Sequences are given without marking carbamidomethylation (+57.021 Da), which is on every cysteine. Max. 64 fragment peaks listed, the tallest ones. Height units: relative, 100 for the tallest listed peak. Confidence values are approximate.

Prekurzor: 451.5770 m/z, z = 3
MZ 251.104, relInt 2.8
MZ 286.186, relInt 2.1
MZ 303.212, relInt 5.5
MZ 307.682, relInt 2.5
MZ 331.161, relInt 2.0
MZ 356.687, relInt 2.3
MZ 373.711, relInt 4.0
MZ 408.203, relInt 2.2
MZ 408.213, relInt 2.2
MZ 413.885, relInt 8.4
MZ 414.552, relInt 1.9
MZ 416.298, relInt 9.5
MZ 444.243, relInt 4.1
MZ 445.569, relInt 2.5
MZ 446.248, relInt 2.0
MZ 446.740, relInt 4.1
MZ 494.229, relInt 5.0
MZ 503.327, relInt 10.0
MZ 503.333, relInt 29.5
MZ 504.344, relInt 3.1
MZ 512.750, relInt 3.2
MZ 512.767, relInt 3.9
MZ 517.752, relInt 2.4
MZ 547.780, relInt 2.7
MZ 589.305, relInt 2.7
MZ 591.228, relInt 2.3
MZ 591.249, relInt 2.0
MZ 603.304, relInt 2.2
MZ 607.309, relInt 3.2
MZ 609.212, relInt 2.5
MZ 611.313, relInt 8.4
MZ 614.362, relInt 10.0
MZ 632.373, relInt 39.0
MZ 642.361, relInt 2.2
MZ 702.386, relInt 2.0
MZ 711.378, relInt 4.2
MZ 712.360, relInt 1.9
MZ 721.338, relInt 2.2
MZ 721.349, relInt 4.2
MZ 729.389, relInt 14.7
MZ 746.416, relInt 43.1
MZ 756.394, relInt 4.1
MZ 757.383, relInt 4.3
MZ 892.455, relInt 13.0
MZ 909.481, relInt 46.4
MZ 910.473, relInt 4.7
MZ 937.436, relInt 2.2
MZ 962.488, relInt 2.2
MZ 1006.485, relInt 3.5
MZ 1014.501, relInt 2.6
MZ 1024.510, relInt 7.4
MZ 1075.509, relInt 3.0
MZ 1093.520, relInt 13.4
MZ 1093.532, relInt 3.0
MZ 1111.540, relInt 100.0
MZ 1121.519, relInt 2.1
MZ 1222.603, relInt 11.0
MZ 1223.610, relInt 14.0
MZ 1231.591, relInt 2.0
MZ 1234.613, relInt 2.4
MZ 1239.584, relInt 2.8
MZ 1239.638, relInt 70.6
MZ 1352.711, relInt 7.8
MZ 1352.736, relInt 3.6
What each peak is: 286.186 y2-NH3, 303.212 y2, 307.682 y5-H2O(2+), 331.161 int(KSD), 373.711 y6(2+), 413.885 y10(3+), 416.298 y3, 444.243 b4, 445.569 prec-H2O(3+), 503.333 y4, 512.750 y8(2+), 589.305 b5-H2O, 607.309 b5, 611.313 y10-H2O(2+), 614.362 y5-H2O, 632.373 y5, 721.349 b6, 729.389 y6-NH3, 746.416 y6, 892.455 y7-NH3, 909.481 y7, 937.436 b8, 1006.485 y8-H2O, 1024.510 y8, 1093.532 y9-H2O, 1111.540 y9, 1222.603 y10-NH3, 1223.610 y10-NH3 iso1, 1239.638 y10, 1352.711 prec
Match: LKSDYNESLKR
ID confidence: very high
Close rivals: none
Elemental formula: C58H97N17O20
Precursor error: -0.3 ppm
Matched intensity: 81%
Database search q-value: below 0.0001
Species: Chryseobacterium nematophagum

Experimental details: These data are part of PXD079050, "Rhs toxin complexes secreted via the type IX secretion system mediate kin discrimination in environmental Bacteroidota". Sample organism: Chryseobacterium nematophagum. Proteolytic enzyme: trypsin. Which instrument? timsTOF HT.